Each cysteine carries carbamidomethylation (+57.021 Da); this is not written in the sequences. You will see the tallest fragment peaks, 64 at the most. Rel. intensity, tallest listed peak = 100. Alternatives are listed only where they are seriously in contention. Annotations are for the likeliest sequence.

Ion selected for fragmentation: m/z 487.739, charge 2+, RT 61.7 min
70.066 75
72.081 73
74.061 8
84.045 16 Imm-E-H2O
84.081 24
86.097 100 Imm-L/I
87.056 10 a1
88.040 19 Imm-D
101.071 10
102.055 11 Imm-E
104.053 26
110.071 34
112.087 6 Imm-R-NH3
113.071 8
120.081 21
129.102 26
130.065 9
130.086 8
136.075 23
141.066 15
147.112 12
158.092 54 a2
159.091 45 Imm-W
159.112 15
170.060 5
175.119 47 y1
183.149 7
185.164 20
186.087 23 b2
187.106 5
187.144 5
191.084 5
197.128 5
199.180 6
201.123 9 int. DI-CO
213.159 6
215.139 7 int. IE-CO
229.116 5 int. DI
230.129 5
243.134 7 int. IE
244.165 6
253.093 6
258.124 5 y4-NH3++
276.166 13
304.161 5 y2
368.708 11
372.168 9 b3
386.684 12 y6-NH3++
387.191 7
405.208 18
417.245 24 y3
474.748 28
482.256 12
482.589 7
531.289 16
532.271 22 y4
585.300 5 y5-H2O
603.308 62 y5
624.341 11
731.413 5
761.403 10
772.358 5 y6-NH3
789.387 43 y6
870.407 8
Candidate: NAWADIER
Estimated probability: 0.99
Elemental formula: C42H63N13O14 | Explained intensity: 47% | Bonds covered: 6 of 7 | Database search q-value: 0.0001 | Precursor neutral mass: 973.463 Da | Order not fixed by the main ion series: N1-A2

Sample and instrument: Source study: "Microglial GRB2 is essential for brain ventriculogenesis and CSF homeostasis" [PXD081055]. The material is from Mus musculus. The sample: material: whole brain; genotype: microglia-specific Grb2 knockout (Cx3cr1-Cre Grb2 fl/fl); health: hydrocephalus. The proteins underwent trypsin digestion. Measured on Q Exactive Plus (HCD).